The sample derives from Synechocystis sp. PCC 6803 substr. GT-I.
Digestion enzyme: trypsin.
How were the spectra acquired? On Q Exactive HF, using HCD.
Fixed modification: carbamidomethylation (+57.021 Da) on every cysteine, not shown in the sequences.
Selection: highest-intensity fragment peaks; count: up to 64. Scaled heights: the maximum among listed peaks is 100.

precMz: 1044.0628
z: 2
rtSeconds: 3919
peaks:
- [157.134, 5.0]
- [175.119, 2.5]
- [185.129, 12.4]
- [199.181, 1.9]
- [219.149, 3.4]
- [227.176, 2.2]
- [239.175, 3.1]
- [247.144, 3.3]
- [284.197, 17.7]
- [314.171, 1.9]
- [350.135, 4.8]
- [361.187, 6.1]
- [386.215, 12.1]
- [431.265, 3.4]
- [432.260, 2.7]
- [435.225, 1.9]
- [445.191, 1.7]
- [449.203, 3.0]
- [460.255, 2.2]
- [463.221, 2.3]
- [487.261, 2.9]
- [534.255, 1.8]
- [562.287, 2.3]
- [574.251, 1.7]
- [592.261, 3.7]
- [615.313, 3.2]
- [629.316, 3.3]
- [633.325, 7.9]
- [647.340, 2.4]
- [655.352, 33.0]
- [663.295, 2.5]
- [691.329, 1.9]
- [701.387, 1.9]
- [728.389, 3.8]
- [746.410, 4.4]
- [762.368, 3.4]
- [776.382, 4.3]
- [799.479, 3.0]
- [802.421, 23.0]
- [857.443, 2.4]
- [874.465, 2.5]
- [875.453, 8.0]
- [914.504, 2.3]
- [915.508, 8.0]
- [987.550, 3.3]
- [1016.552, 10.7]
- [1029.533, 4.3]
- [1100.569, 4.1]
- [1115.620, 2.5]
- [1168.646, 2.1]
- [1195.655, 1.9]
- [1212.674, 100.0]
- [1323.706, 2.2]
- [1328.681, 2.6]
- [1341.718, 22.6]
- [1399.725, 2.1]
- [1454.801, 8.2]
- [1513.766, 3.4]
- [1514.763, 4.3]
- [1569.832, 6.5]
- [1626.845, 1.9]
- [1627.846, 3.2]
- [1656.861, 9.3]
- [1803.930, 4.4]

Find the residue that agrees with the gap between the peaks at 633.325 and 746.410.
The peaks are 113.085 apart, matching leucine or isoleucine (L/I) with residue mass 113.084.

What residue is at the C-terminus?
Arginine [R].

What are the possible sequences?
ALVFSDLEPVTIFPATPNR (very strong)

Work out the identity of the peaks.
1212.674 [y11]; 655.352 [y6]; 802.421 [y7]; 1341.718 [y12]; 284.197 [b3]; 185.129 [b2]; 386.215 [y3]; 1016.552 [y9]; 1656.861 [y15]; 1454.801 [y13]; 875.453 [b8]; 915.508 [y8]; 633.325 [b6]; 1569.832 [y14]; 157.134 [a2]; 350.135 [int. FSD]; 1803.930 [y16]; 746.410 [b7]; 219.149 [int. VF-CO]; 431.265 [b4]; 247.144 [int. VF]; 615.313 [b6-H2O]; 449.203 [int. VFSD]; 487.261 [y4]; 1115.620 [y10]; 175.119 [y1]; 857.443 [b8-H2O]; 463.221 [int. FSDL]; 1323.706 [y12-H2O]; 1195.655 [y11-NH3]; 445.191 [int. SDLE]

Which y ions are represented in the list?
y1, y3, y4, y6, y7, y8, y9, y10, y11, y12, y13, y14, y15 and y16.